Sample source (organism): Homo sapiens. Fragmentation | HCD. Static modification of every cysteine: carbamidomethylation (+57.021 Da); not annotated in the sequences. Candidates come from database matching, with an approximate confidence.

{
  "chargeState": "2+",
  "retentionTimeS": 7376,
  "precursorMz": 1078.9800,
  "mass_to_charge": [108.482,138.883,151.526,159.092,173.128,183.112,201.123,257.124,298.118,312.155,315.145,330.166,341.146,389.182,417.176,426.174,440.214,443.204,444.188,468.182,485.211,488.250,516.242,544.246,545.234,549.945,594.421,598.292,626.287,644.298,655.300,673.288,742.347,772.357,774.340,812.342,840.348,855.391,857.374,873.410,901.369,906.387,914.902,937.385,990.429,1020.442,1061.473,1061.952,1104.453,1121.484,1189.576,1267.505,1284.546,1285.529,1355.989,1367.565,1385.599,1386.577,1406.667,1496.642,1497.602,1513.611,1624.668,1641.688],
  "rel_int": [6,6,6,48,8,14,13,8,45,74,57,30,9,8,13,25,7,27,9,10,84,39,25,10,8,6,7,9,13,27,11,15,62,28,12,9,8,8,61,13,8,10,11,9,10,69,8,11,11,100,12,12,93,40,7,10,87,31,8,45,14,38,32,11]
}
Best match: VTEWQQTYTYDSGIHSGAN (confident, 99%)
Modified residues: none
Monoisotopic mass: 2155.9447 Da
Precursor mass error: +0.4 ppm
Explained intensity: 77%
Bonds covered: 12 of 18
Protein: Junction plakoglobin (JUP, P14923)
Protein positions: 13-31
Protein's organism: Homo sapiens
Fragment ions: 1121.484 -> y11, 1284.546 -> y12, 1385.599 -> y13, 485.211 -> y5, 312.155 -> b3-H2O, 1020.442 -> y10, 742.347 -> y8, 857.374 -> y9, 315.145 -> internal WQ, 159.092 -> immonium W, 1496.642 -> y14-NH3, 488.250 -> a4, 1624.668 -> y15-NH3, 330.166 -> b3, 772.357 -> b6, 644.298 -> b5, 443.204 -> internal WQQ, 516.242 -> b4, 426.174 -> internal EWQ-H2O, 183.112 -> b2-H2O, 201.123 -> b2, 626.287 -> b5-H2O, 417.176 -> internal TEW, 873.410 -> b7, 1267.505 -> y12-NH3, 1104.453 -> y11-NH3, 1641.688 -> y15, 1367.565 -> y13-H2O, 468.182 -> y5-NH3, 444.188 -> internal EWQ, 812.342 -> y15-H2O++, 598.292 -> y6, 257.124 -> internal QQ, 173.128 -> a2, 840.348 -> y9-NH3, 545.234 -> internal TEWQ, 855.391 -> b7-H2O